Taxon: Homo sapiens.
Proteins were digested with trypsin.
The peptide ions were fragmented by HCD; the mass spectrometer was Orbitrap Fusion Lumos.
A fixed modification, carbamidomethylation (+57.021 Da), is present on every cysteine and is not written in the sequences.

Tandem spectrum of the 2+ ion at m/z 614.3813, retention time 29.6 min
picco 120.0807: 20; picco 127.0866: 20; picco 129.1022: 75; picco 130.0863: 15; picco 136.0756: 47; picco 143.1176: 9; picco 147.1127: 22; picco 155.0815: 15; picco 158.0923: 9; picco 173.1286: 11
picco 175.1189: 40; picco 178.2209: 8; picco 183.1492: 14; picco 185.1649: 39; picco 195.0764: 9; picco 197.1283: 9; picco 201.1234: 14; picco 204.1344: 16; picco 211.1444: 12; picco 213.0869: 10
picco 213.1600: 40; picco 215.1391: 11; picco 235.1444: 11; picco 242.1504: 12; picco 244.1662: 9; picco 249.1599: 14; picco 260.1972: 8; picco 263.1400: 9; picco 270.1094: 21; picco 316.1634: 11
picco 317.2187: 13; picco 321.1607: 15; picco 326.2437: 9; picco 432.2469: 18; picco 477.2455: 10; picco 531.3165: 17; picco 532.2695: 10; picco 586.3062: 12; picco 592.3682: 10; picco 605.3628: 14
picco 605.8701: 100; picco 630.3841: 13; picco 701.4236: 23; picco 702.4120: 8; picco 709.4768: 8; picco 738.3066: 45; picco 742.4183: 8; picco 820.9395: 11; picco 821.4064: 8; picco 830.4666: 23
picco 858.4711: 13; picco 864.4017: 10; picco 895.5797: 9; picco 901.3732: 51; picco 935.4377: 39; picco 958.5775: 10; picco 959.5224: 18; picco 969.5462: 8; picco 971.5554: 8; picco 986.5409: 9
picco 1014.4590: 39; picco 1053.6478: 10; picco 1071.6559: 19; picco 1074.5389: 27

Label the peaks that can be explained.
175.1189  y1 +R
958.5775  y9
1071.6559  y10 +L
709.4768  b6
895.5797  b8 +SV
1053.6478  b10 +TG
158.0923  y1-NH3
316.1634  y3-NH3
605.8701  p-NH3^2

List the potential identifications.
RLLNIVSVTGR, probability 99%